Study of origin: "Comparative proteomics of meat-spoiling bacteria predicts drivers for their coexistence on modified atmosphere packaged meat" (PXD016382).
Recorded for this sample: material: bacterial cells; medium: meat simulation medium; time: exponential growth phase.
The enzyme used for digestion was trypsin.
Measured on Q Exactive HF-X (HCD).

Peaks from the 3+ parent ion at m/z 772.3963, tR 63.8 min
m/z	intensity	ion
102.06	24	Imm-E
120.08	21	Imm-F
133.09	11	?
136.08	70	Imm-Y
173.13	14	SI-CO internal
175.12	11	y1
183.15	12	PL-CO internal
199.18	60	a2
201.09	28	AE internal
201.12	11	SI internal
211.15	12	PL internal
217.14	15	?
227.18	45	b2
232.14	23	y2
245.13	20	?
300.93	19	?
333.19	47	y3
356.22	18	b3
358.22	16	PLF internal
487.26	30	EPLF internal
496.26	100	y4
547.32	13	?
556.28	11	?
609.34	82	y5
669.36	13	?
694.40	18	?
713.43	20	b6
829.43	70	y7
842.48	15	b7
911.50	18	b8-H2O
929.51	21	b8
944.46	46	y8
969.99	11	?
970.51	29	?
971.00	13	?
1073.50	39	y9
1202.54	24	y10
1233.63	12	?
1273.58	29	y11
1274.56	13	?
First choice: IIEPLFESIAEEDGYLYTGR
Reliability: very strong, 99%
Mods: none; Error: +13.0 ppm; Intensity explained: 82%; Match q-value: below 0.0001; From protein: Decarboxylating 6-phosphogluconate dehydrogenase (gnd, A0AB35G114); Measured neutral mass: 2314.167 Da; Order taken from the database: P4-F6, G14-Y15